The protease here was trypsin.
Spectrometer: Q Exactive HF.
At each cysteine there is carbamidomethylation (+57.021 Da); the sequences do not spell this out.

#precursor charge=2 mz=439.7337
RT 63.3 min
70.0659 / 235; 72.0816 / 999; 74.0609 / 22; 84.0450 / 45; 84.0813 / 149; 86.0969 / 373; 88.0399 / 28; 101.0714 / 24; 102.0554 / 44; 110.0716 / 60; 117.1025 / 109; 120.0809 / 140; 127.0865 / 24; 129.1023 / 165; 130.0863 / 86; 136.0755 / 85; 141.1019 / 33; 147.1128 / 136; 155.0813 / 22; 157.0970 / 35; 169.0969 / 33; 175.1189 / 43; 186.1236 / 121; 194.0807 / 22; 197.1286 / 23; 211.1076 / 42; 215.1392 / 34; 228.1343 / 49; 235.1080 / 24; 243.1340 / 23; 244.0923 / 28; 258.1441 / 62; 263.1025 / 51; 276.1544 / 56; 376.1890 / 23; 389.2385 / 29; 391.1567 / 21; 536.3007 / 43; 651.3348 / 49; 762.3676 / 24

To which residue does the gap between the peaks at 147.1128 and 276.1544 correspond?
The step is 129.0416; glutamate (E) has residue mass 129.0426 and matches it.

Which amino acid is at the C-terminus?
Residue: lysine (K).

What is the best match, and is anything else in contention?
VQDFLEK (confidence 98%)

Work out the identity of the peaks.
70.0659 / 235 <none>; 72.0816 / 999 <imm(V)>; 74.0609 / 22 <none>; 84.0450 / 45 <imm(E-18)>; 84.0813 / 149 <imm(K-17)>; 86.0969 / 373 <imm(L/I)>; 88.0399 / 28 <imm(D)>; 101.0714 / 24 <imm(Q)>; 102.0554 / 44 <imm(E)>; 110.0716 / 60 <none>; 117.1025 / 109 <none>; 120.0809 / 140 <imm(F)>; 127.0865 / 24 <none>; 129.1023 / 165 <y1-18>; 130.0863 / 86 <y1-17>; 136.0755 / 85 <none>; 141.1019 / 33 <none>; 147.1128 / 136 <y1>; 155.0813 / 22 <none>; 157.0970 / 35 <none>; 169.0969 / 33 <none>; 175.1189 / 43 <none>; 186.1236 / 121 <none>; 194.0807 / 22 <none>; 197.1286 / 23 <none>; 211.1076 / 42 <b2-17>; 215.1392 / 34 <int LE-28>; 228.1343 / 49 <b2>; 235.1080 / 24 <int DF-28>; 243.1340 / 23 <int LE>; 244.0923 / 28 <int QD>; 258.1441 / 62 <y2-18>; 263.1025 / 51 <int DF>; 276.1544 / 56 <y2>; 376.1890 / 23 <int DFL>; 389.2385 / 29 <y3>; 391.1567 / 21 <none>; 536.3007 / 43 <none>; 651.3348 / 49 <y5>; 762.3676 / 24 <y6-17>

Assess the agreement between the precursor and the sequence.
The theoretical m/z is 439.7345, which gives an error of -1.9 ppm.

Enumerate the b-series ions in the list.
b2.

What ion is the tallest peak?
m/z: 72.0816 | Ion: imm(V) | Description: the immonium ion of valine

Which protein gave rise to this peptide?
Methyltransferase (Q43445), residues 331 to 337; the same sequence is also encoded elsewhere (other genes: 3).